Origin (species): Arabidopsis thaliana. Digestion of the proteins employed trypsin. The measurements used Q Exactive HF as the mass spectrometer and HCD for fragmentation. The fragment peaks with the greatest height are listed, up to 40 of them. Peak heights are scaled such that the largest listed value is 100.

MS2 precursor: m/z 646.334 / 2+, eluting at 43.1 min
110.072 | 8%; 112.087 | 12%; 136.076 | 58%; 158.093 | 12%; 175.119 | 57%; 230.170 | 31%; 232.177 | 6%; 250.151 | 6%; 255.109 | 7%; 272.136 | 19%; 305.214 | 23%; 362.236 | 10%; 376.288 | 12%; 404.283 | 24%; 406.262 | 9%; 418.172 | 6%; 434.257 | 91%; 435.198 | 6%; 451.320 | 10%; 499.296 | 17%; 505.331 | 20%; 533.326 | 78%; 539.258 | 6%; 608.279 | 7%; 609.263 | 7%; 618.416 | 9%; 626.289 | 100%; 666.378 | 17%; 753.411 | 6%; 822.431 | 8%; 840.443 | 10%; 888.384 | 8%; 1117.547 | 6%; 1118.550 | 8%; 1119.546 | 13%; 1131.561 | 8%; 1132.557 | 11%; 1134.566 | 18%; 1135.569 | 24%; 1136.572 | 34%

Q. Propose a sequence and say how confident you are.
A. (+304.21)-VFDSSYNR
Certainty: 99%

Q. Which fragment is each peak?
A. 112.09 = imm R-NH3, 136.08 = imm Y, 158.09 = y1-NH3, 175.12 = y1, 272.14 = y2-NH3, 305.21 = cleaved tag, 376.29 = a1, 404.28 = b1, 435.20 = y3-NH3, 539.26 = y4, 608.28 = y5-H2O, 609.26 = y5-NH3, 626.29 = y5, 666.38 = b3, 753.41 = b4, 822.43 = b5-H2O, 840.44 = b5, 888.38 = y7, 1117.55 = b7

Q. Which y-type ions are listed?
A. y1, y4, y5 and y7.